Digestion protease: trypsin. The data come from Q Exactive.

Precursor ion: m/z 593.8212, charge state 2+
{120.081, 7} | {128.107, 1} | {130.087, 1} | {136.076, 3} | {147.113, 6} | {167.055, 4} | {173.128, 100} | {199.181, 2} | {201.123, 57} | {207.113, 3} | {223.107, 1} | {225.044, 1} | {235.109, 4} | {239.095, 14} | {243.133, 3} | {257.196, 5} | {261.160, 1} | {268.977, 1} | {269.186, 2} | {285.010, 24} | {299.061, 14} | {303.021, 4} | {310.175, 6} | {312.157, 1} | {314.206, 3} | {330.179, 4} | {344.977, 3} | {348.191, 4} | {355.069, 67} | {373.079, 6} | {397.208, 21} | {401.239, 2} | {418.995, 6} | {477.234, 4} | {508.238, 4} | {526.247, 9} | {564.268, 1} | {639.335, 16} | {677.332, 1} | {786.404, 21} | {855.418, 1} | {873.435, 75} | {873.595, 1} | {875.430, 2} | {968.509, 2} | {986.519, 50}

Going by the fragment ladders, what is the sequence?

Precursor (2+) at m/z 593.8212: neutral mass 1185.628 Da.

In the y series, reading runs from the C-terminus and begins at water plus a proton (19.018):
y1 147.113: +128.095 = K
y2 310.175: +163.062 = Y
y3 397.208: +87.033 = S
y4 526.247: +129.039 = E
y5 639.335: +113.088 = L/I
y6 786.404: +147.069 = F
y7 873.435: +87.031 = S
y8 986.519: +113.084 = L/I
Remaining mass between the last y ion and MH+: 200.12 = possibly L/I + S, or T + V

b ions in order from the N-terminus, measured from a proton (1.007):
b2 201.123: +200.116 = possibly L/I + S, or T + V
b3 314.206: +113.083 = L/I
b4 401.239: +87.033 = S

These singly charged ions give only part of the sequence: [gap 200.116]LSFLESYK. L is written for L/I.

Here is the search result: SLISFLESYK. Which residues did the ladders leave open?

200.116 Da is SL, whose residues add up to 200.116.
Total: 1185.628 Da calculated, 1185.628 Da from the precursor.

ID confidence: near certain, 99%
Explained peaks: 147.113 [y1] | 310.175 [y2] | 397.208 [y3] | 526.247 [y4] | 639.335 [y5] | 786.404 [y6] | 873.435 [y7] | 986.519 [y8] | 201.123 [b2] | 314.206 [b3] | 401.239 [b4] | 130.087 [y1-NH3] | 508.238 [y4-H2O] | 855.418 [y7-H2O] | 968.509 [y8-H2O] | 173.128 [a2] | 207.113 [internal-SF-CO] | 235.109 [internal-SF] | 243.133 [internal-LE] | 261.160 [internal-FL] | 330.179 [internal-ISF-H2O] | 348.191 [internal-ISF] | 477.234 [internal-SFLE] | 120.081 [imm F] | 136.076 [imm Y]